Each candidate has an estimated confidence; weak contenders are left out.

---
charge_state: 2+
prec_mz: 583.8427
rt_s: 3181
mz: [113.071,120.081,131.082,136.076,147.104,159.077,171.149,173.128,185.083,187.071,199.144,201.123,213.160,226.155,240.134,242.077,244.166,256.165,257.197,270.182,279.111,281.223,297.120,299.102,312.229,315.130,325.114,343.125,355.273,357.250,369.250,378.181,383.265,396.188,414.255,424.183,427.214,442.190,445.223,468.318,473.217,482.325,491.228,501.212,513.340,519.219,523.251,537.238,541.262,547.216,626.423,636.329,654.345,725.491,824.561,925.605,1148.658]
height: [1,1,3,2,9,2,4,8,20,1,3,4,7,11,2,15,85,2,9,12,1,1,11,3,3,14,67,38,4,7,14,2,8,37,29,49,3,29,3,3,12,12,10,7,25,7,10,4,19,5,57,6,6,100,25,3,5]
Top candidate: SN[-17.0265]GTVVLVGLPK - 70%
Measured neutral mass: 1165.671 Da
Peak annotations:
y7: 725.491
y2: 244.166
b4-H2O: 325.114
y6: 626.423
b5-H2O: 424.183
b4: 343.125
b5: 442.190
y8: 824.561
y5: 513.340
b6: 541.262
b3: 242.077
a4: 315.130
int. VLVG: 369.250
int. LVG: 270.182
y2-H2O: 226.155
b6-H2O: 523.251
int. LVGL: 383.265
int. TV-CO: 173.128
int. VL: 213.160
y3: 357.250
b7: 654.345
b7-H2O: 636.329
int. VV-CO: 171.149
int. TV: 201.123
y9: 925.605
int. VVL: 312.229
int. VV: 199.144
int. GT-CO: 131.082
int. GT: 159.077

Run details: Digested with trypsin.